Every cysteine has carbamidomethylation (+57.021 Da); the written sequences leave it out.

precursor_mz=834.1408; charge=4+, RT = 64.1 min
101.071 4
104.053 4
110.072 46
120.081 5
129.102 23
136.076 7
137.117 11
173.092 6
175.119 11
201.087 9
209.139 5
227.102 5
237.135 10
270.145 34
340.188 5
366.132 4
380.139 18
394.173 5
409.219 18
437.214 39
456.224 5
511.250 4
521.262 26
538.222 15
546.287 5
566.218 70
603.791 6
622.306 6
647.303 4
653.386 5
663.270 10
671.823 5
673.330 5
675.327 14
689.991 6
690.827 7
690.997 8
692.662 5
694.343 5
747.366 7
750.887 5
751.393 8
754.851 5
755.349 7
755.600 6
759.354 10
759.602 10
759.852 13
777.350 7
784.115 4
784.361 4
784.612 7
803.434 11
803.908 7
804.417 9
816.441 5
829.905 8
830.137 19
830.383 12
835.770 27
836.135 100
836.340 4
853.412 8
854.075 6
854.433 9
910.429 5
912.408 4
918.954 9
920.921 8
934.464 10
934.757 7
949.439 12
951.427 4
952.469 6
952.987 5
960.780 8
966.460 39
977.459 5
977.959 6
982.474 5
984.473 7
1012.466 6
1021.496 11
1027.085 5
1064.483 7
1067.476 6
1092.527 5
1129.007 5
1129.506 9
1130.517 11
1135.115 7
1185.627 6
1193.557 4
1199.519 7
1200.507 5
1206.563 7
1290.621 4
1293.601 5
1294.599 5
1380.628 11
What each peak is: {"y1": 175.119, "y4": 546.287, "y5": 675.327, "y6": 803.434, "y7": 934.464, "y8": 1021.496, "y8++": 511.250, "y9": 1092.527, "y11": 1293.601, "y11++": 647.303, "y12": 1380.628, "y12++": 690.827, "y13++": 747.366, "y14++": 803.908, "y15++": 854.433, "y16++": 918.954, "y17++": 984.473, "y19++": 1129.007, "y24+++": 910.429, "y26+++": 966.460, "y28++++": 784.115, "b2": 201.087, "b4": 437.214, "b8": 777.350, "b10": 949.439, "b12": 1206.563, "b12++": 603.791, "b17++": 920.921, "b18++": 977.459, "b20++": 1064.483, "b8-H2O": 759.354, "b17-NH3++": 912.408, "b19-NH3++": 1012.466, "a2": 173.092, "a4": 409.219, "imm(M)": 104.053, "imm(H)": 110.072, "y28++++ isotope": 784.361, "y28++++ 2nd isotope": 784.612, "y14++ isotope": 804.417, "b18++ isotope": 977.959, "y19++ isotope": 1129.506, "y11 isotope": 1294.599}
Leading candidate: AEVHPAGDTAKECMETLLSSNASMKEELER
Chance of being right: 0.99
Modifications: only the fixed ones; Precursor mass error: +0.5 ppm; Explained intensity: 40%; Bonds covered: 22 of 29; Protein match: Golgin subfamily B member 1 (GOLGB1, Q14789); Taxon: Homo sapiens; Order taken from the database: A1-E2, V3-H4, P5-A6, G7-D8, T9-A10, E27-E29

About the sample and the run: Source organism: Homo sapiens. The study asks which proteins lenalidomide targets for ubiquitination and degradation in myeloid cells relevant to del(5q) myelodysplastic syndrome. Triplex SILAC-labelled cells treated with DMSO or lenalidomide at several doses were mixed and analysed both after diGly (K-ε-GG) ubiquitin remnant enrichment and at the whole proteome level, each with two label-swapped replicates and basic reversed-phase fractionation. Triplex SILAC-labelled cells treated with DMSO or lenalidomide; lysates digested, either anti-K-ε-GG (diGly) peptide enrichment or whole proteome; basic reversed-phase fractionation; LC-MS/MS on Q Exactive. Experimental condition: extract: whole proteome; method: triplex SILAC (light/medium/heavy), basic reversed-phase fractionation, Q Exactive; silac mix: light DMSO, medium lenalidomide 1 uM, heavy lenalidomide 10 uM; fraction: 04. enzyme=trypsin. The method of fragmentation was HCD.